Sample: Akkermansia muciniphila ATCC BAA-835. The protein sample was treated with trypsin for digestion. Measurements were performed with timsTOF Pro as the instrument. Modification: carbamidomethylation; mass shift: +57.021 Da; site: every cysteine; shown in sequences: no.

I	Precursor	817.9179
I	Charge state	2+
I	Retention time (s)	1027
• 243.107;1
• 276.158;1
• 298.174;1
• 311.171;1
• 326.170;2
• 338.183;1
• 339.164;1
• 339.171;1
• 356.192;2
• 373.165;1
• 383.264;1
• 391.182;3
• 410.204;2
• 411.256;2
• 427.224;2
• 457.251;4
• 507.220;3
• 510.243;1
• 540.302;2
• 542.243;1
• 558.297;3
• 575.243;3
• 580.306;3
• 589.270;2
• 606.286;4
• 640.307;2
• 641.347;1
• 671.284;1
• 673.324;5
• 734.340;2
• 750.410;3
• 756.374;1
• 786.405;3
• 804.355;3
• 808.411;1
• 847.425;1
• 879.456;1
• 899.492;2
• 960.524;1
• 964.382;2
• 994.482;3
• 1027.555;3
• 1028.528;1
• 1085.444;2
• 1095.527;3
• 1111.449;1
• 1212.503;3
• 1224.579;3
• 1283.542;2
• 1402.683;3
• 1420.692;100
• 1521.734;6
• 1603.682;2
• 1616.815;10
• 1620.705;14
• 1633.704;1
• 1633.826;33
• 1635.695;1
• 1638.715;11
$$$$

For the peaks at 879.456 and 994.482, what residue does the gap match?
The interval measures 115.026 and matches aspartate (D), residue mass 115.027.

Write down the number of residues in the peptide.
The peptide is 14 residues long.

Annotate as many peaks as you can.
internal-TPV = 298.174, internal-PVE = 326.170, a4 = 383.264, b4 = 411.256, b5 = 540.302, internal-PVETD = 542.243, y4 = 580.306, b6 = 641.347, internal-PVETDE = 671.284, y6 = 750.410, b7 = 756.374, y7 = 879.456, y8 = 994.482, y9 = 1095.527, y10 = 1224.579, y12-H2O = 1402.683, y12 = 1420.692, y13 = 1521.734

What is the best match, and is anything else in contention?
LTPVETDEGIEYIR (0.99)
Probably mixed in: AGSQYVQLLDTPANR (2+), giving y4 = 457.251, b5 = 507.220, y5 = 558.297, b6 = 606.286, y6 = 673.324, b7 = 734.340, y7 = 786.405, b8 = 847.425, y8 = 899.492, y9 = 1027.555